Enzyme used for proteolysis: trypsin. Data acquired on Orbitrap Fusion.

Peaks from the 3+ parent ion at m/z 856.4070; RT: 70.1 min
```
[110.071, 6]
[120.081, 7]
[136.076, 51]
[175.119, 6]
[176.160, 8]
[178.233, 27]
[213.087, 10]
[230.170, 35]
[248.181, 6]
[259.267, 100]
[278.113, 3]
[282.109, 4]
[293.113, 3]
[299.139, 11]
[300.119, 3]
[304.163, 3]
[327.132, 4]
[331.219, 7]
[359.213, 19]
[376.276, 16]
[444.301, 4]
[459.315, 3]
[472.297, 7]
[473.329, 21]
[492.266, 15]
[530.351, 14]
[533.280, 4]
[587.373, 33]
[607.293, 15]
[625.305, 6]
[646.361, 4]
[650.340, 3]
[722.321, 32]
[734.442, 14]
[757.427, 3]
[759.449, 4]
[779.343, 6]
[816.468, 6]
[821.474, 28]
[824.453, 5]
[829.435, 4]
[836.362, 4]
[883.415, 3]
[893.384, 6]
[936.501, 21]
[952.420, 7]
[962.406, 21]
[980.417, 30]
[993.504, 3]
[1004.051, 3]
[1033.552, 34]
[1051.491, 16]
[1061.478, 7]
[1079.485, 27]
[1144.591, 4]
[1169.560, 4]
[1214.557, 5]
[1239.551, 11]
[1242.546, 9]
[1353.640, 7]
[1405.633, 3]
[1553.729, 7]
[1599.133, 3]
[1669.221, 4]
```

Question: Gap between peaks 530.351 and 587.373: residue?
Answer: A gap of 57.022 fits glycine (G), residue mass 57.021.

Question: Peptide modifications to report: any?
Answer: Yes, report a TMT 6/10/11-plex tag on the N-terminus, deamidation on N4, deamidation on N14 and a TMT 6/10/11-plex tag on K20.

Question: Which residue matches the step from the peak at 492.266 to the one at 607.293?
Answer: Spacing 115.027 -> aspartate (D), residue mass 115.027.

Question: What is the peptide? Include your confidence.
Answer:
- (+229.16)-FDDN(+0.98)GGGSVYYEPN(+0.98)SFGGPK(+229.16), probability 99%

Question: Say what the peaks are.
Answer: 376.276 is y1 | 473.329 is y2 | 530.351 is y3 | 587.373 is y4 | 734.442 is y5 | 821.474 is y6 | 936.501 is y7 | 1033.552 is y8 | 492.266 is b2 | 607.293 is b3 | 722.321 is b4 | 779.343 is b5 | 836.362 is b6 | 893.384 is b7 | 980.417 is b8 | 1079.485 is b9 | 1242.546 is b10 | 359.213 is y5-NH3++ | 1144.591 is y9-H2O | 962.406 is b8-H2O | 1061.478 is b9-H2O | 952.420 is a8 | 1051.491 is a9 | 1214.557 is a10 | 213.087 is int(PN(+0.98)) | 282.109 is int(PN(+0.98)S-H2O) | 293.113 is int(YE) | 299.139 is int(YY-CO) | 300.119 is int(PN(+0.98)S) | 327.132 is int(YY) | 120.081 is imm(F) | 136.076 is imm(Y) | 230.170 is whole tag

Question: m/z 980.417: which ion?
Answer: Peak m/z 980.417 -> b8: the first 8 residues (FDDNGGGS), charge 1+.

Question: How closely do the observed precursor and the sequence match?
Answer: With a calculated m/z of 856.4041, the error comes to +3.4 ppm.